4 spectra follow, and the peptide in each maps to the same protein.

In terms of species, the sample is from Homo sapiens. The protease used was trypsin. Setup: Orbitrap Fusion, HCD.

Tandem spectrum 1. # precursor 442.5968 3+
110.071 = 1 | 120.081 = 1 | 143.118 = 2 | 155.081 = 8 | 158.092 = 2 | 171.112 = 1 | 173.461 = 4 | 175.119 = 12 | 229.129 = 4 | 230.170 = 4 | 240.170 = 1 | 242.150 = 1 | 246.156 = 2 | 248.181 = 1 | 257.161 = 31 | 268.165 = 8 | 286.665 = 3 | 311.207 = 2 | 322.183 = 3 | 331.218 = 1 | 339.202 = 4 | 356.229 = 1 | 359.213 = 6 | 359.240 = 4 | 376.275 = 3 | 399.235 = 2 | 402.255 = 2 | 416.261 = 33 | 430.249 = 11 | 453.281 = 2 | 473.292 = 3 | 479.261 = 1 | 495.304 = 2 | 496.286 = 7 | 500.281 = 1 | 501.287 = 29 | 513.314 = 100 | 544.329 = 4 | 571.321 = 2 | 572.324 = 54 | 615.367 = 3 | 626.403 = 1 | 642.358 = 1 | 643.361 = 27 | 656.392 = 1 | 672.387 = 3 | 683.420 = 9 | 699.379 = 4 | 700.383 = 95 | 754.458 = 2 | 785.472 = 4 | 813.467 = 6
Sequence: [TMT6plex]-EAAAAGLPGLAR
Confidence: almost certain, 99%
Other candidates: none
Peak identities:
110.071 = 1 <none> | 120.081 = 1 <none> | 143.118 = 2 <internal GL-CO> | 155.081 = 8 <internal PG> | 158.092 = 2 <y1-NH3> | 171.112 = 1 <internal GL> | 173.461 = 4 <none> | 175.119 = 12 <y1> | 229.129 = 4 <y2-NH3> | 230.170 = 4 <tag ion> | 240.170 = 1 <none> | 242.150 = 1 <internal AGL> | 246.156 = 2 <y2> | 248.181 = 1 <none> | 257.161 = 31 <y5^2+> | 268.165 = 8 <internal GLP> | 286.665 = 3 <none> | 311.207 = 2 <none> | 322.183 = 3 <none> | 331.218 = 1 <a1> | 339.202 = 4 <internal AGLP> | 356.229 = 1 <none> | 359.213 = 6 <b1> | 359.240 = 4 <y3> | 376.275 = 3 <none> | 399.235 = 2 <y4-NH3> | 402.255 = 2 <a2> | 416.261 = 33 <y4> | 430.249 = 11 <b2> | 453.281 = 2 <none> | 473.292 = 3 <a3> | 479.261 = 1 <none> | 495.304 = 2 <none> | 496.286 = 7 <y5-NH3> | 500.281 = 1 <none> | 501.287 = 29 <b3> | 513.314 = 100 <y5> | 544.329 = 4 <a4> | 571.321 = 2 <none> | 572.324 = 54 <b4> | 615.367 = 3 <a5> | 626.403 = 1 <y6> | 642.358 = 1 <none> | 643.361 = 27 <b5> | 656.392 = 1 <none> | 672.387 = 3 <a6> | 683.420 = 9 <y7> | 699.379 = 4 <none> | 700.383 = 95 <b6> | 754.458 = 2 <y8> | 785.472 = 4 <a7> | 813.467 = 6 <b7>

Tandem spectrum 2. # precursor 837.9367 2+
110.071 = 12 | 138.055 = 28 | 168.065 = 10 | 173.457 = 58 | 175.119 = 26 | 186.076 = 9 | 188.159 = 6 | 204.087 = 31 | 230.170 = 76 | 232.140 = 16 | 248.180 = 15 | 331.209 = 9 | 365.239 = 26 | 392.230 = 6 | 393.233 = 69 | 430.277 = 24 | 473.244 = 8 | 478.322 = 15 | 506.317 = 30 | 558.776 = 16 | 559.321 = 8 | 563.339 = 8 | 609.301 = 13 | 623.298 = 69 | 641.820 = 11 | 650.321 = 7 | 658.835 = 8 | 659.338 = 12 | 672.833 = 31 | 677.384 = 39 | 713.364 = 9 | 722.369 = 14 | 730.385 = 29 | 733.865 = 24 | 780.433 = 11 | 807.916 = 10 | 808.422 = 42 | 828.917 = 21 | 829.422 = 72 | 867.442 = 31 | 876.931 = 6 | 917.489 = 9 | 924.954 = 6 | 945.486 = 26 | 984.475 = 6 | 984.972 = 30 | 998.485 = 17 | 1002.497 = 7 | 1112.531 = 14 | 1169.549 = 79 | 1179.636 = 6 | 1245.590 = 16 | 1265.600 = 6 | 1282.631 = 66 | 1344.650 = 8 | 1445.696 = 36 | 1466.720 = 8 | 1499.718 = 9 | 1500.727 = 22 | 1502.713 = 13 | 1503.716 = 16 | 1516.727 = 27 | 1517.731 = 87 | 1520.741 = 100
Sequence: [TMT6plex]-YIGNMHGNEVVGR
Confidence: almost certain, 99%
Other candidates: none
Peak identities:
110.071 = 12 <Imm-H> | 138.055 = 28 <none> | 168.065 = 10 <none> | 173.457 = 58 <none> | 175.119 = 26 <y1> | 186.076 = 9 <none> | 188.159 = 6 <none> | 204.087 = 31 <none> | 230.170 = 76 <tag ion> | 232.140 = 16 <y2> | 248.180 = 15 <none> | 331.209 = 9 <y3> | 365.239 = 26 <a1> | 392.230 = 6 <none> | 393.233 = 69 <b1> | 430.277 = 24 <y4> | 473.244 = 8 <b6^2+> | 478.322 = 15 <a2> | 506.317 = 30 <b2> | 558.776 = 16 <b8^2+> | 559.321 = 8 <y5> | 563.339 = 8 <b3> | 609.301 = 13 <none> | 623.298 = 69 <b9^2+> | 641.820 = 11 <y12^2+> | 650.321 = 7 <none> | 658.835 = 8 <none> | 659.338 = 12 <none> | 672.833 = 31 <b10^2+> | 677.384 = 39 <b4> | 713.364 = 9 <y7-NH3> | 722.369 = 14 <b11^2+> | 730.385 = 29 <y7> | 733.865 = 24 <none> | 780.433 = 11 <a5> | 807.916 = 10 <none> | 808.422 = 42 <b5> | 828.917 = 21 <none> | 829.422 = 72 <parent-NH3^2+> | 867.442 = 31 <y8> | 876.931 = 6 <none> | 917.489 = 9 <a6> | 924.954 = 6 <none> | 945.486 = 26 <b6> | 984.475 = 6 <none> | 984.972 = 30 <none> | 998.485 = 17 <y9> | 1002.497 = 7 <b7> | 1112.531 = 14 <y10> | 1169.549 = 79 <y11> | 1179.636 = 6 <none> | 1245.590 = 16 <b9> | 1265.600 = 6 <y12-NH3> | 1282.631 = 66 <y12> | 1344.650 = 8 <b10> | 1445.696 = 36 <none> | 1466.720 = 8 <none> | 1499.718 = 9 <none> | 1500.727 = 22 <none> | 1502.713 = 13 <none> | 1503.716 = 16 <none> | 1516.727 = 27 <none> | 1517.731 = 87 <none> | 1520.741 = 100 <none>

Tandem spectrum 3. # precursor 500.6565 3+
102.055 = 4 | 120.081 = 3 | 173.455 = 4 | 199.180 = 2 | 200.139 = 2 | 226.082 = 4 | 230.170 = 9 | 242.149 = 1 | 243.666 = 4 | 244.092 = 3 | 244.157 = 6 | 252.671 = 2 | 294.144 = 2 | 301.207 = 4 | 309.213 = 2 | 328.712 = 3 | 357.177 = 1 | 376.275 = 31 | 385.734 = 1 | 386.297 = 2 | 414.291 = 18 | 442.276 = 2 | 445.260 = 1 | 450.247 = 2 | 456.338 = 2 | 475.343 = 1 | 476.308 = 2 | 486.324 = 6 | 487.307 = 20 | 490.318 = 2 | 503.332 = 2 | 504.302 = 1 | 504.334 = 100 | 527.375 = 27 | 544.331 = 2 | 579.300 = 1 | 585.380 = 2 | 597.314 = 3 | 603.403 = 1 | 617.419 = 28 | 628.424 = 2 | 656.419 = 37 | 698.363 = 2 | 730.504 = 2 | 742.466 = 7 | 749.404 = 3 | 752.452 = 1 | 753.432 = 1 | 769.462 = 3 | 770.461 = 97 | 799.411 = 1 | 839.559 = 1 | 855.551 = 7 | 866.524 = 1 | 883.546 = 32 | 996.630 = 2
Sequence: [TMT6plex]-AIIENLIQK[TMT6plex]
Confidence: almost certain, 99%
Other candidates: none
Peak identities:
102.055 = 4 <Imm-E> | 120.081 = 3 <none> | 173.455 = 4 <none> | 199.180 = 2 <none> | 200.139 = 2 <none> | 226.082 = 4 <internal EN-H2O> | 230.170 = 9 <tag ion> | 242.149 = 1 <internal IQ> | 243.666 = 4 <none> | 244.092 = 3 <internal EN> | 244.157 = 6 <y2-NH3^2+> | 252.671 = 2 <y2^2+> | 294.144 = 2 <none> | 301.207 = 4 <b1> | 309.213 = 2 <y3^2+> | 328.712 = 3 <none> | 357.177 = 1 <internal IEN> | 376.275 = 31 <y1> | 385.734 = 1 <none> | 386.297 = 2 <a2> | 414.291 = 18 <b2> | 442.276 = 2 <none> | 445.260 = 1 <none> | 450.247 = 2 <none> | 456.338 = 2 <none> | 475.343 = 1 <none> | 476.308 = 2 <none> | 486.324 = 6 <y2-H2O> | 487.307 = 20 <none> | 490.318 = 2 <none> | 503.332 = 2 <none> | 504.302 = 1 <none> | 504.334 = 100 <y2> | 527.375 = 27 <b3> | 544.331 = 2 <none> | 579.300 = 1 <none> | 585.380 = 2 <none> | 597.314 = 3 <none> | 603.403 = 1 <none> | 617.419 = 28 <y3> | 628.424 = 2 <a4> | 656.419 = 37 <b4> | 698.363 = 2 <none> | 730.504 = 2 <y4> | 742.466 = 7 <a5> | 749.404 = 3 <none> | 752.452 = 1 <b5-H2O> | 753.432 = 1 <b5-NH3> | 769.462 = 3 <none> | 770.461 = 97 <b5> | 799.411 = 1 <none> | 839.559 = 1 <none> | 855.551 = 7 <a6> | 866.524 = 1 <b6-NH3> | 883.546 = 32 <b6> | 996.630 = 2 <b7>

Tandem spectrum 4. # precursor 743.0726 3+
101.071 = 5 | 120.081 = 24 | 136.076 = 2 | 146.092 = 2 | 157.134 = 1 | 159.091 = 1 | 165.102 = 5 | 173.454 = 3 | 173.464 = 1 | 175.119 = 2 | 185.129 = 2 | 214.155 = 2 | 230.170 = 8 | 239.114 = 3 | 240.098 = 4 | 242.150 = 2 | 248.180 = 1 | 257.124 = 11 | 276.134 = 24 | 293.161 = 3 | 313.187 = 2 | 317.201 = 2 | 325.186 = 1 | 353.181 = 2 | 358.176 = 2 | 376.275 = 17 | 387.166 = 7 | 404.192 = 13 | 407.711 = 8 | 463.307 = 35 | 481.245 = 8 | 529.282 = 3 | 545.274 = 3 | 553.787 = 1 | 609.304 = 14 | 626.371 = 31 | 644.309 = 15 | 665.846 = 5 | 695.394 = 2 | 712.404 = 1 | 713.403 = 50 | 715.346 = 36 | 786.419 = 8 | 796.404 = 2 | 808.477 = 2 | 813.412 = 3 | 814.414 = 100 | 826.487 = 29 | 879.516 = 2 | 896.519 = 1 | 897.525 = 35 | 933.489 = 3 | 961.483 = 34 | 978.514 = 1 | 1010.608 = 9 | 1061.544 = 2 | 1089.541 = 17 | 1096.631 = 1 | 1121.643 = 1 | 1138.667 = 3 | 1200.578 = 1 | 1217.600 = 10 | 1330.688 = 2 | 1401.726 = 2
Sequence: [TMT6plex]-SPDDAVFQQIALSYSK[TMT6plex]
Confidence: almost certain, 99%
Other candidates: none
Peak identities:
101.071 = 5 <Imm-Q> | 120.081 = 24 <Imm-F> | 136.076 = 2 <Imm-Y> | 146.092 = 2 <none> | 157.134 = 1 <internal IA-CO> | 159.091 = 1 <none> | 165.102 = 5 <none> | 173.454 = 3 <none> | 173.464 = 1 <none> | 175.119 = 2 <none> | 185.129 = 2 <internal IA> | 214.155 = 2 <internal QI-CO> | 230.170 = 8 <tag ion> | 239.114 = 3 <none> | 240.098 = 4 <none> | 242.150 = 2 <internal QI> | 248.180 = 1 <none> | 257.124 = 11 <internal QQ> | 276.134 = 24 <internal FQ> | 293.161 = 3 <none> | 313.187 = 2 <internal QIA> | 317.201 = 2 <b1> | 325.186 = 1 <none> | 353.181 = 2 <none> | 358.176 = 2 <none> | 376.275 = 17 <y1> | 387.166 = 7 <none> | 404.192 = 13 <internal FQQ> | 407.711 = 8 <none> | 463.307 = 35 <y2> | 481.245 = 8 <none> | 529.282 = 3 <b3> | 545.274 = 3 <none> | 553.787 = 1 <none> | 609.304 = 14 <none> | 626.371 = 31 <y3> | 644.309 = 15 <b4> | 665.846 = 5 <none> | 695.394 = 2 <y4-H2O> | 712.404 = 1 <none> | 713.403 = 50 <y4> | 715.346 = 36 <b5> | 786.419 = 8 <a6> | 796.404 = 2 <b6-H2O> | 808.477 = 2 <y5-H2O> | 813.412 = 3 <none> | 814.414 = 100 <b6> | 826.487 = 29 <y5> | 879.516 = 2 <y6-H2O> | 896.519 = 1 <none> | 897.525 = 35 <y6> | 933.489 = 3 <a7> | 961.483 = 34 <b7> | 978.514 = 1 <none> | 1010.608 = 9 <y7> | 1061.544 = 2 <a8> | 1089.541 = 17 <b8> | 1096.631 = 1 <none> | 1121.643 = 1 <y8-NH3> | 1138.667 = 3 <y8> | 1200.578 = 1 <b9-NH3> | 1217.600 = 10 <b9> | 1330.688 = 2 <b10> | 1401.726 = 2 <b11>

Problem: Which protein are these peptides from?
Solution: Carboxypeptidase D (CPD, O75976).

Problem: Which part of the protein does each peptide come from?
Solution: EAAAAGLPGLAR (70-81), YIGNMHGNEVVGR (559-571), SPDDAVFQQIALSYSK (694-709), AIIENLIQK (1078-1086).

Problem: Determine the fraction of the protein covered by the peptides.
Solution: That is 50 of 1380 residues, so 4%.